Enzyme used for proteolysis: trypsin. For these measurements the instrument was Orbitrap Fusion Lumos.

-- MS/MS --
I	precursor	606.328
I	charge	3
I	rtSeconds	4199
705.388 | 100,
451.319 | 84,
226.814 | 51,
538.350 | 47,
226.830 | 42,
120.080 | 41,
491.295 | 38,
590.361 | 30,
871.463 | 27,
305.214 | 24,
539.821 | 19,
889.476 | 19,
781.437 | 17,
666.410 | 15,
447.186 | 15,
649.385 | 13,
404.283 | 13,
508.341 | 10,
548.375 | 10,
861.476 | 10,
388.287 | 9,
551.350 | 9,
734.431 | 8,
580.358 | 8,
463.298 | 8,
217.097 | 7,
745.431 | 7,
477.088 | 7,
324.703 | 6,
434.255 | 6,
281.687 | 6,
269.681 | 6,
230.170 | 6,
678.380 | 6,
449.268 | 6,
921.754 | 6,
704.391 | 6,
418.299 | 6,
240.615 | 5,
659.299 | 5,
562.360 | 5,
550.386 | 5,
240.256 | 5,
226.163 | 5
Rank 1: [TMTpro]-WVDPSFDQSK[TMTpro] (0.99)
Molecular formula: C71[13C]14H127N15[15N]4O24 | Intensity explained: 65% | Backbone bonds with an ion: 8 of 9 | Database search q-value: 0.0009 | Order not fixed by the main ion series: P4-S5
Annotation:
* 451.32 = y1
* 226.16 = y1++
* 538.35 = y2
* 269.68 = y2++
* 666.41 = y3
* 781.44 = y4
* 491.30 = b1
* 590.36 = b2
* 705.39 = b3
* 889.48 = b5
* 649.39 = y3-NH3
* 324.70 = y3-H2O++
* 871.46 = b5-H2O
* 463.30 = a1
* 562.36 = a2
* 861.48 = a5
* 447.19 = internal-DPSF
* 120.08 = imm F
* 305.21 = whole tag